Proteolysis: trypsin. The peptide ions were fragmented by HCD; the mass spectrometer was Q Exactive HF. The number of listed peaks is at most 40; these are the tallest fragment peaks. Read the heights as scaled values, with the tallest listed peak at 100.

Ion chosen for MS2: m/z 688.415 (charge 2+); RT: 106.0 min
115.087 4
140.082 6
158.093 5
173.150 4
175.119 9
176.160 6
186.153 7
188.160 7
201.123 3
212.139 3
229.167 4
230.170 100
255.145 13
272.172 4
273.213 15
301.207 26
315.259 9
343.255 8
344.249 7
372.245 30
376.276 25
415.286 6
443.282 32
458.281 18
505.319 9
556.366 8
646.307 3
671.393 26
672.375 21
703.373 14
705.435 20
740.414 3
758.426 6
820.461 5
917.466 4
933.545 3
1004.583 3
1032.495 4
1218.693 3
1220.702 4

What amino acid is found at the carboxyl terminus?
Residue: lysine (K).

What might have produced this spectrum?
(tmt)-AAAIDSLEK(tmt)
Conf.: confident

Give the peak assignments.
201.12  int(SL)
230.17  intact tag
273.21  a(1)
301.21  b(1)
344.25  a(2)
372.25  b(2)
376.28  y(1)
415.29  a(3)
443.28  b(3)
505.32  y(2)
556.37  b(4)
671.39  b(5)
705.44  y(4)
740.41  b(6)-H2O
758.43  b(6)
820.46  y(5)
933.55  y(6)
1004.58  y(7)

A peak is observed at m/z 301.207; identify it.
You are looking at b(1) at m/z 301.207, which corresponds to the first residue (A), charge 1+.

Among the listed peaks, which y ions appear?
y1, y2, y4, y5, y6 and y7.

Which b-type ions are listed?
b1, b2, b3, b4, b5 and b6.

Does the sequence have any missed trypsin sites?
None.